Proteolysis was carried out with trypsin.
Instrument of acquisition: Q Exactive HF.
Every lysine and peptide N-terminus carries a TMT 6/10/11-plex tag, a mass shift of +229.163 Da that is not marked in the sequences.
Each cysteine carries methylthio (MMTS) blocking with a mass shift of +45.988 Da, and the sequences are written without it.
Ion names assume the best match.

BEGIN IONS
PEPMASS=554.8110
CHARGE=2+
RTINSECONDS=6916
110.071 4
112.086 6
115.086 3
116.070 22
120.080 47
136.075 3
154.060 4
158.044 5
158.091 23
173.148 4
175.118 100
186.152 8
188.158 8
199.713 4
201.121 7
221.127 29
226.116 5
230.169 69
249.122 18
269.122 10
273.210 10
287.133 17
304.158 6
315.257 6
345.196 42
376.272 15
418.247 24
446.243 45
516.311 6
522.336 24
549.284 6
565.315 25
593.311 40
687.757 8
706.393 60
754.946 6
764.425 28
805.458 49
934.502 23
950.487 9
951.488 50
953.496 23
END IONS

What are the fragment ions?
y1 +R	175.118
y2 +E	304.158
y4 +LV	516.311
y6 +TF	764.425
b1 +D	345.196
b2 +T	446.243
b3 +F	593.311
b4 +L	706.393
b5 +V	805.458
b6 +E	934.502
y1-NH3	158.091
y2-NH3	287.133
a2	418.247
a3	565.315
TF-CO internal	221.127
TF internal	249.122
imm R-NH3	112.086
imm F	120.080
tag ion	230.169

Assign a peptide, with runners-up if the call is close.
DTFLVER
Confidence: 0.99

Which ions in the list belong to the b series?
b1, b2, b3, b4, b5 and b6.

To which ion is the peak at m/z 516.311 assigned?
At m/z 516.311 the ion is y4, which denotes the last 4 residues (LVER), charge 1+.

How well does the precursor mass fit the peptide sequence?
Theoretical m/z 554.8136; mass error -4.7 ppm.

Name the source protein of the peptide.
Extracellular sulfatase Sulf-1 (Sulf1, Q8K007, Mus musculus), residues 409 to 415; number of other genes with the same peptide: 1.